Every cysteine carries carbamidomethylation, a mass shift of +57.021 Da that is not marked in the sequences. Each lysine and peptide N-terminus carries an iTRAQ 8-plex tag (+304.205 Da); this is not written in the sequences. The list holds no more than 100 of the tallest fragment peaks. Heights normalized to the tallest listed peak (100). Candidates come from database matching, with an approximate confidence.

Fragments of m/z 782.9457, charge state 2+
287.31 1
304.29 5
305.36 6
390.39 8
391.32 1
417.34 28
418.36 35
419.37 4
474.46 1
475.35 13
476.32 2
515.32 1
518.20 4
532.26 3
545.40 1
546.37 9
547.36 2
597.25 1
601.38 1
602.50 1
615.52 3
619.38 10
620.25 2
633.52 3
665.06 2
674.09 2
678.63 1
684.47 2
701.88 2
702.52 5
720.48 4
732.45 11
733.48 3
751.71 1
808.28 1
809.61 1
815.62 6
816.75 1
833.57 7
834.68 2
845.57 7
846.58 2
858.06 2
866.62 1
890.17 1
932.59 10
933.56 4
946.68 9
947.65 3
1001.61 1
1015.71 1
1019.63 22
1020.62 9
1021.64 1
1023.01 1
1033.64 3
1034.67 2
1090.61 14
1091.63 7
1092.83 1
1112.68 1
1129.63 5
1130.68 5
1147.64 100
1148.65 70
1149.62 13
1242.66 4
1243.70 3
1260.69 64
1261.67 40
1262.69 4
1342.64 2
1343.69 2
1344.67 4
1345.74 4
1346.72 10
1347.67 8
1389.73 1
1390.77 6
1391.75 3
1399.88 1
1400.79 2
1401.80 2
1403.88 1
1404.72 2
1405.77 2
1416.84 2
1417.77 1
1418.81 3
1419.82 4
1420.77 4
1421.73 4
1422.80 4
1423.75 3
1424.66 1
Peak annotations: y2 at 304.29 | y3 at 417.34 | y4 at 532.26 | y5 at 619.38 | y6 at 732.45 | y7 at 845.57 | y8 at 932.59 | y9 at 1019.63 | y10 at 1090.61 | y11 at 1147.64 | b1 at 418.36 | b2 at 475.35 | b3 at 546.37 | b4 at 633.52 | b5 at 720.48 | b6 at 833.57 | b7 at 946.68 | b8 at 1033.64 | b11 at 1390.77 | y11-H2O at 1129.63 | b4-H2O at 615.52 | b5-H2O at 702.52 | b6-H2O at 815.62 | a1 at 390.39 | b1 isotope at 419.37 | b2 isotope at 476.32 | b3 isotope at 547.36 | y5 isotope at 620.25 | y6 isotope at 733.48 | b6-H2O isotope at 816.75 | b6 isotope at 834.68 | y7 isotope at 846.58 | y8 isotope at 933.56 | b7 isotope at 947.65 | y9 isotope at 1020.62 | b8 isotope at 1034.67 | y10 isotope at 1091.63 | b11 isotope at 1391.75
Match: IGASSLLSDIER (0.99)
Mods: only the fixed ones | Chemical formula: C60[13C]7H117N18[15N]O23 | Calculated mass: 1563.8775 Da | Share of listed intensity explained: 54% | Bonds covered: 11 of 11 | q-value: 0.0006 | Order taken from the database: none

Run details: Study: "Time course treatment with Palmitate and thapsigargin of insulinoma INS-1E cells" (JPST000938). Taxonomy: Rattus rattus. Conditions of this sample: material: INS-1E insulinoma cells; strain: INS-1E. Proteins were subjected to digestion with trypsin. Mass spectrometer: LTQ Orbitrap Velos. Fragmentation method: CID. MS2 resolution: low (0.5 m/z tolerance).